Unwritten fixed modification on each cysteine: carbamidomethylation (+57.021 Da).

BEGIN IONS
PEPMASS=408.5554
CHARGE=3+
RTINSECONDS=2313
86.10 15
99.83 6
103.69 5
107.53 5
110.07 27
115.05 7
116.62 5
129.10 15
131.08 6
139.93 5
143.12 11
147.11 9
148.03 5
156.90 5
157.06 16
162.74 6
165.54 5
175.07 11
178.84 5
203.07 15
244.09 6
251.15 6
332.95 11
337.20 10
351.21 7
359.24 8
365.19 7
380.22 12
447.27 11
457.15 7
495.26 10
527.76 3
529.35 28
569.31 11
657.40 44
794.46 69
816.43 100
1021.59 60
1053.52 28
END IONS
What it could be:
- SDGAVHQGIIAR - 99%
PTMs: none; Formula: C51H86N18O17; Matched intensity: 48%; Bond coverage: 6 of 11; Measured neutral mass: 1222.644 Da
Fragment annotation:
immonium L/I: 86.10
immonium H: 110.07
a2: 175.07
b2: 203.07
internal-DGA: 244.09
y3: 359.24
internal-VHQ: 365.19
y8++: 447.27
y5: 529.35
y6: 657.40
y7: 794.46
y10: 1021.59

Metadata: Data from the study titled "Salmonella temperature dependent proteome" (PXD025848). Taxon: Salmonella enterica subsp. enterica serovar Typhimurium str. 14028S. Sample details: strain: 14028s (NCTC 12023); genotype: wild type; material: whole cell lysate; treatment: growth temperature 20 °C; medium: LB medium. enzyme=trypsin. The data come from Q Exactive.